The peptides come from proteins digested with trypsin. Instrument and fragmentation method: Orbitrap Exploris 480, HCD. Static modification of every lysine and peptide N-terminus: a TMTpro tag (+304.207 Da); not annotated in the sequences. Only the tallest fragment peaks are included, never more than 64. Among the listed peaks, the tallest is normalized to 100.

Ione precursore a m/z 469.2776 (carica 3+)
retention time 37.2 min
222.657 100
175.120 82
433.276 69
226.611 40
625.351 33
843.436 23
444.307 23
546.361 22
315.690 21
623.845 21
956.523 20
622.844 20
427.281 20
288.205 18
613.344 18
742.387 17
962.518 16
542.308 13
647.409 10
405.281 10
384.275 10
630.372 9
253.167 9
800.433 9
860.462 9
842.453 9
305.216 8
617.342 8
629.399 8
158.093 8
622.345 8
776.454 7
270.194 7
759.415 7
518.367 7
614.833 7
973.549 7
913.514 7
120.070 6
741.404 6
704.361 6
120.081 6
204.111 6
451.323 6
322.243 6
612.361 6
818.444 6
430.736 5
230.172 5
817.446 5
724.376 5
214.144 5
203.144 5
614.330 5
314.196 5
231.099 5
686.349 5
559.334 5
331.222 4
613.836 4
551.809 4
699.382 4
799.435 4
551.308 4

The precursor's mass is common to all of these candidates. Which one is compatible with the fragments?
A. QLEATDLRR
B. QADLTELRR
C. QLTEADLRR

C, namely QLTEADLRR. Matching the b and y ions to the spectrum gives 11 for A, 7 for B and 16 for C.

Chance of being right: 99%
Explained peaks: y1-17 = 158.093, y1 = 175.120, y3-17^2 = 214.144, y3^2 = 222.657, int. TE = 231.099, int. LR = 270.194, cleaved tag = 305.216, y2-17 = 314.196, y5^2 = 315.690, y2 = 331.222, a1 = 405.281, y3-17 = 427.281, y7^2 = 430.736, b1 = 433.276, y3 = 444.307, a2 = 518.367, y4-17 = 542.308, b2 = 546.361, y4 = 559.334, y5-18 = 612.361, y5-17 = 613.344, b3-18 = 629.399, y5 = 630.372, b3 = 647.409, y6-18 = 741.404, y6-17 = 742.387, y6 = 759.415, b4 = 776.454, y7-18 = 842.453, y7-17 = 843.436, y7 = 860.462, y8-17 = 956.523, b6 = 962.518, y8 = 973.549